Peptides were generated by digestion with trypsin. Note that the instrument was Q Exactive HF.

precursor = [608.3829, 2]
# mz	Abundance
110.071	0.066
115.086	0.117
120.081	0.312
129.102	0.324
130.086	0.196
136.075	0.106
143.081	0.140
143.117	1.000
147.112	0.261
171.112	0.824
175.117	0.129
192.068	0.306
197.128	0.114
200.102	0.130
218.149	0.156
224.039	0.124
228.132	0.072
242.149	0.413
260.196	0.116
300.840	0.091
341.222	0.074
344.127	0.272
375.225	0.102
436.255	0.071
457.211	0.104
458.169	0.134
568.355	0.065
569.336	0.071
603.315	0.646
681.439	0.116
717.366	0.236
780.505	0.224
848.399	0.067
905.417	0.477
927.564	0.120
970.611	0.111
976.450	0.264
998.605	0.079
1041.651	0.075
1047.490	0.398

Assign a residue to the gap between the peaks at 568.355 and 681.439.
The match is leucine or isoleucine (L/I): gap 113.084, residue mass 113.084.

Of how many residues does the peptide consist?
A total of 11 residues.

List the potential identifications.
RLVQALVFAAK
Match probability: 0.99

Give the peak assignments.
y1 147.112 | y2 218.149 | y4 436.255 | b5 568.355 | b6 681.439 | b6(2+) 341.222 | b7 780.505 | b8 927.564 | b9 998.605 | y1-18 129.102 | y1-17 130.086 | a9 970.611 | imm. F 120.081

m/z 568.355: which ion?
The signal at m/z 568.355 corresponds to b5, namely the first 5 residues (RLVQA), charge 1+.

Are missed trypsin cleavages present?
Yes; the enzyme missed 1, after R1.

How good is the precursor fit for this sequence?
The m/z should be 608.3822 in theory, so the error is +1.1 ppm.